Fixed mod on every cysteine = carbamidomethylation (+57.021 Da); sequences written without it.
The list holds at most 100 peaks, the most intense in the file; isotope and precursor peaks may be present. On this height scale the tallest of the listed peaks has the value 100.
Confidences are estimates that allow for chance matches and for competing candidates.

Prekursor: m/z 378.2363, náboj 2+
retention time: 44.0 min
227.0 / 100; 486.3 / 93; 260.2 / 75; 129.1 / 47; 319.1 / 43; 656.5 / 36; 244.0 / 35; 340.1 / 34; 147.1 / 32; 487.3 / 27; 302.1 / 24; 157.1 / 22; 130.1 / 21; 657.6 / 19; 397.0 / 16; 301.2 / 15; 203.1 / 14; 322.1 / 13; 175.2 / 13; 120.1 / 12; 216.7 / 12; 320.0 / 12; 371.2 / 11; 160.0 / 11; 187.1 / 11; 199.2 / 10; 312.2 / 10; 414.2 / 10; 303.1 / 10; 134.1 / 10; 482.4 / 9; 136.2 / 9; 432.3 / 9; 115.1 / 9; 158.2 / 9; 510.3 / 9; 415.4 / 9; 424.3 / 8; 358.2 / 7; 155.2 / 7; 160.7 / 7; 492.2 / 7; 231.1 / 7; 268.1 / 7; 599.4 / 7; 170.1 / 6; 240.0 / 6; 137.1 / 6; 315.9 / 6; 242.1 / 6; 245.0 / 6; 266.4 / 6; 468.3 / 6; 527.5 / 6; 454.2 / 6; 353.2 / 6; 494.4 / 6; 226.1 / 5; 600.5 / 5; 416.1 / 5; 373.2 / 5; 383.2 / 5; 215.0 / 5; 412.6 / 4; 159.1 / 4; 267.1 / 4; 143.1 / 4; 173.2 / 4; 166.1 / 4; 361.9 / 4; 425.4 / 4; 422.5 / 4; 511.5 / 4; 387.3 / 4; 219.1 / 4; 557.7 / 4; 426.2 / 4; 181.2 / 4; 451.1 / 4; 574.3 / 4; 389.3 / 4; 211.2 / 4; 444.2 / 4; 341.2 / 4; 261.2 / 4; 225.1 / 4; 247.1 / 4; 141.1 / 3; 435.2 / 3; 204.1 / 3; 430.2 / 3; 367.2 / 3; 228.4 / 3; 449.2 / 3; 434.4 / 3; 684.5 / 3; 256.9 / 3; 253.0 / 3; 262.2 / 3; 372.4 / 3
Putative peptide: VGLPEIK
Match confidence: 99%
Next best: -
Modifications: none
Theoretical neutral mass: 754.4589 Da
Share of listed intensity explained: 35%
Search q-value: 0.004
Measured neutral mass: 754.458 Da
Order taken from the database: none
Fragment assignments:
| m/z | ion |
|---|---|
| 129.1 | a2 |
| 147.1 | y1 |
| 157.1 | b2 |
| 244.0 | y4++ |
| 260.2 | y2 |
| 367.2 | b4 |
| 389.3 | y3 |
| 486.3 | y4 |
| 487.3 | y4 iso1 |
| 599.4 | y5 |
| 656.5 | y6 |
| 657.6 | y6 iso1 |

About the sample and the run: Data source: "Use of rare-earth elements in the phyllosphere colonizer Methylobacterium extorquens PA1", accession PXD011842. The sample is from Methylorubrum extorquens PA1. Sample conditions: strain: PA1; material: bacterial cells. Proteolysis: trypsin. Acquisition: HCD on Orbitrap Fusion. Low-resolution MS/MS; allow 0.5 m/z on fragment masses.